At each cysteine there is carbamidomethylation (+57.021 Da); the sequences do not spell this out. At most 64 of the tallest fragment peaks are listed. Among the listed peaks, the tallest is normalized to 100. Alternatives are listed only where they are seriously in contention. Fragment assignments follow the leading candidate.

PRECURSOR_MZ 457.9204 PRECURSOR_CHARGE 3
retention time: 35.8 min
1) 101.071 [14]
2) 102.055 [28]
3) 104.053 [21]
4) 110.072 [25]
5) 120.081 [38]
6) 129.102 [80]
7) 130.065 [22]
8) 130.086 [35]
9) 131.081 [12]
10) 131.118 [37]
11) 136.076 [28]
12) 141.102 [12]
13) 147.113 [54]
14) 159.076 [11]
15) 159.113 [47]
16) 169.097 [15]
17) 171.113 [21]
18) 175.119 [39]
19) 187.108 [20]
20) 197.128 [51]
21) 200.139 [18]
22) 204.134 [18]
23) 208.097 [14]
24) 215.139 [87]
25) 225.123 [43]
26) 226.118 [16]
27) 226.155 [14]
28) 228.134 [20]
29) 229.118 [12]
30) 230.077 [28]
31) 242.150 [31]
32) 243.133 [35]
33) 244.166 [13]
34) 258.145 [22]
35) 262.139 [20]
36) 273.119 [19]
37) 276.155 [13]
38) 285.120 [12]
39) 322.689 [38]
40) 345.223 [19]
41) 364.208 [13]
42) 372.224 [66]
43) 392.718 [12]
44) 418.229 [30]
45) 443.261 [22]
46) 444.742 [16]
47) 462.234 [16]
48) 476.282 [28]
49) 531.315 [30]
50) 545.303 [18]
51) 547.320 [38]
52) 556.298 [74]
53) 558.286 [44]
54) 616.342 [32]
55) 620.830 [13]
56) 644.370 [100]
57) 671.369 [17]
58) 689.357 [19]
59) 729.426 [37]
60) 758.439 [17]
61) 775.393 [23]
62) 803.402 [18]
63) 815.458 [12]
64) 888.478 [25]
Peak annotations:
147.113: y1
276.155: y2
775.393: y6
888.478: y7
444.742: y7++
242.150: b2
129.102: y1-H2O
130.086: y1-NH3
258.145: y2-H2O
620.830: y10-H2O++
225.123: b2-NH3
101.071: immonium Q
102.055: immonium E
Suggested sequence: LQLELNQEKEK (99%)
PTMs: none | Source protein: Rho-associated protein kinase (rock1, A0A8C4ERE8) | Location: 1046-1056 | Taxon: Dicentrarchus labrax | Order not fixed by the main ion series: L1-Q2, L3-E4, N6-K9
Likely co-fragmented peptide: TGNLIGVDK (2+), giving b2 159.076, y2 262.139, b3 273.119, y4 418.229, y5 531.315, y7 758.439, y8 815.458

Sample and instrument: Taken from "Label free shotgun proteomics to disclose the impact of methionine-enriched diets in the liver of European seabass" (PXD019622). The material is from Dicentrarchus labrax. The sample: material: liver; time: 85 days of feeding. The proteins were cleaved with trypsin. These spectra were measured on Q Exactive.